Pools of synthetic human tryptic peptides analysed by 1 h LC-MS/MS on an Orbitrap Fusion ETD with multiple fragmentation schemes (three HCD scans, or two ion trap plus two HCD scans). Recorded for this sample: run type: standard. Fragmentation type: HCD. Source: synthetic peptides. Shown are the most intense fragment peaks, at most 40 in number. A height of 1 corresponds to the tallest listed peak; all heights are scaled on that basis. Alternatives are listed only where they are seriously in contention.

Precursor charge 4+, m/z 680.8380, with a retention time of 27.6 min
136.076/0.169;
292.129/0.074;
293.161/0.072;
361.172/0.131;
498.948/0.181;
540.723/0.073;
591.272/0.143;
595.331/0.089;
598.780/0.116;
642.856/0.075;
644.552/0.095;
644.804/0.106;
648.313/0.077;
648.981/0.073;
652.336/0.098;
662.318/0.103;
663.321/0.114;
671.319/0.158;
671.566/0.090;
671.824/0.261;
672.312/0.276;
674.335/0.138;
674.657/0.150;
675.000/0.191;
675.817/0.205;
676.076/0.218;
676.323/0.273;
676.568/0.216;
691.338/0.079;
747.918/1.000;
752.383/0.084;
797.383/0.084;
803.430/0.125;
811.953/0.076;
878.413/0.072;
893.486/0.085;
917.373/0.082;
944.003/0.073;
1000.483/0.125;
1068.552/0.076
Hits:
* AGSSGNSC(+57.02)ITYQPLVSGEHKAQVTTK | 60%
Precursor neutral mass: 2719.323 Da
Peak identities:
642.856 → y12++
747.918 → y14++
498.948 → y14+++
811.953 → y15++
893.486 → y16++
944.003 → y17++
803.430 → y15-NH3++
917.373 → b10-H2O+
676.323 → parent-H2O++++
136.076 → immonium Y
676.568 → parent-H2O++++ iso1